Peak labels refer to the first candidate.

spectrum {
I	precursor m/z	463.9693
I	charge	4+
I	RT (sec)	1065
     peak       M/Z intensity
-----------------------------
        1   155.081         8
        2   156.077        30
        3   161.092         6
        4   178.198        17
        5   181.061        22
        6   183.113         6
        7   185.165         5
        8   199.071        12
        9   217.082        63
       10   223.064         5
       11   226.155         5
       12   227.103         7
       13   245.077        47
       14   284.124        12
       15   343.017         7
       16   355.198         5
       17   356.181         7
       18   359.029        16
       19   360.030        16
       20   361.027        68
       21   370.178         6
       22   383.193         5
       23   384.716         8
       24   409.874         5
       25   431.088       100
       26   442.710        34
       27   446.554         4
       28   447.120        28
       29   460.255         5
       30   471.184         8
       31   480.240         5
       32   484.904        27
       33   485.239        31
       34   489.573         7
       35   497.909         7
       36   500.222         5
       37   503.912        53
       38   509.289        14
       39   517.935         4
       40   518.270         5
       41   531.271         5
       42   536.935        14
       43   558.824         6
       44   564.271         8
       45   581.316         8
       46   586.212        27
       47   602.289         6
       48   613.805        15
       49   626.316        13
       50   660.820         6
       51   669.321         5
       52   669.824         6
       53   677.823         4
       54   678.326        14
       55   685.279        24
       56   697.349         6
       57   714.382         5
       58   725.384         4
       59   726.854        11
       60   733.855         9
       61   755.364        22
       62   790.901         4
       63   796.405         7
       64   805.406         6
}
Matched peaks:
y(1)+ +H 156.077
y(4)+ +DAE 471.184
y(5)+ +D 586.212
y(6)+ +V 685.279
y(8)++ +AK 442.710
y(9)++ +D 500.222
y(10)++ +K 564.271
y(11)++ +V 613.805
y(12)++ +E 678.326
y(13)++ +P 726.854
y(13)+++ 484.904
y(14)++ +G 755.364
y(14)+++ 503.912
y(15)+++ +V 536.935
b(2)+ +DE 245.077
y(12)-H2O++ 669.321
a(2)+ 217.082
int. GP 155.081
int. PE 227.103
int. GPE 284.124
int. EVGP 383.193
y(13)+++ iso1 485.239
y(12)-H2O++ iso1 669.824
Rank 1: DEVGPEVKDAKVDDAEH
Match confidence: 0.99
Lower-ranked matches: none in contention
Molecular formula: C77H121N21O32
Theoretical neutral mass: 1851.8487 Da
Mass error: -0.3 ppm
Cleavages seen: 12 of 16
Order not shown by the fragments: D1-E2, A10-K11, D14-E16

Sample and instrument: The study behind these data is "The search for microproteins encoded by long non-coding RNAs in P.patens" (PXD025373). This sample is of Physcomitrium patens origin. Sample conditions: material: gametophore; extract: endogenous peptides. Undigested sample; no protease applied. Mass spectrometer Q Exactive HF, fragmentation HCD.